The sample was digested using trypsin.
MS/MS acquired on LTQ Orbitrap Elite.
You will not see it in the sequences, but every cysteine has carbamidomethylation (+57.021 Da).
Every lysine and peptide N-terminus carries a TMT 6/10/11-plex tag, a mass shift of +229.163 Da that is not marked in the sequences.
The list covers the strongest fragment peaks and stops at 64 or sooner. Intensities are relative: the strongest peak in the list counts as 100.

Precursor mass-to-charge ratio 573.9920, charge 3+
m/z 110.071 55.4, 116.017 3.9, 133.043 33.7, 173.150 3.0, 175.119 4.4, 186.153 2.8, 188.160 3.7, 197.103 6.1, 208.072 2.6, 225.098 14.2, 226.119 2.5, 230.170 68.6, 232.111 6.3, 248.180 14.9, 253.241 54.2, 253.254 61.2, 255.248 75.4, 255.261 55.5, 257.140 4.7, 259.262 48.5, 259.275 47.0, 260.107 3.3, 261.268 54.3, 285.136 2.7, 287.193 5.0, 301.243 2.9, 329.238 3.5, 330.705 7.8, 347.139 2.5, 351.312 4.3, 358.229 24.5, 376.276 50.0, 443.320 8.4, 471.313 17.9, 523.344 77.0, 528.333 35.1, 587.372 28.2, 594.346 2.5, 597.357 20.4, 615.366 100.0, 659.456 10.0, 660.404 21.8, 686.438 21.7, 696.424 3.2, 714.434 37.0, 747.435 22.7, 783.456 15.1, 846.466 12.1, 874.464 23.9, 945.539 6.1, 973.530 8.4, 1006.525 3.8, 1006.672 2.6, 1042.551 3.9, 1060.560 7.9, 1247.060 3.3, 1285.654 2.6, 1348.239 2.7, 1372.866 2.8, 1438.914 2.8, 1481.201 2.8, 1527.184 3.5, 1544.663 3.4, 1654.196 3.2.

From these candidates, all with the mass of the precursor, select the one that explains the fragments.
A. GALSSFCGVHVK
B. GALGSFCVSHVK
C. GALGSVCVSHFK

C, namely GALGSVCVSHFK. The matched b and y ions number 4 for A, 6 for B and 15 for C.

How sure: almost certain
Peak annotations:
| m/z | ion |
|---|---|
| 615.37 | b5 |
| 523.34 | y2 |
| 230.17 | intact tag |
| 110.07 | H immonium |
| 376.28 | y1 |
| 714.43 | b6 |
| 528.33 | b4 |
| 133.04 | C(cam) immonium |
| 587.37 | a5 |
| 358.23 | b2 |
| 874.46 | b7 |
| 747.44 | y4 |
| 660.40 | y3 |
| 686.44 | a6 |
| 597.36 | b5-H2O |
| 471.31 | b3 |
| 225.10 | int(SH) |
| 846.47 | a7 |
| 973.53 | b8 |
| 443.32 | a3 |
| 1060.56 | b9 |
| 330.71 | y3++ |
| 232.11 | int(VC-CO) |
| 197.10 | int(SH-CO) |
| 945.54 | a8 |
| 287.19 | b1 |
| 257.14 | int(HF-CO) |
| 1042.55 | b9-H2O |
| 1006.53 | y6 |
| 260.11 | int(VC) |
| 696.42 | b6-H2O |
| 285.14 | int(HF) |
| 347.14 | int(SVC) |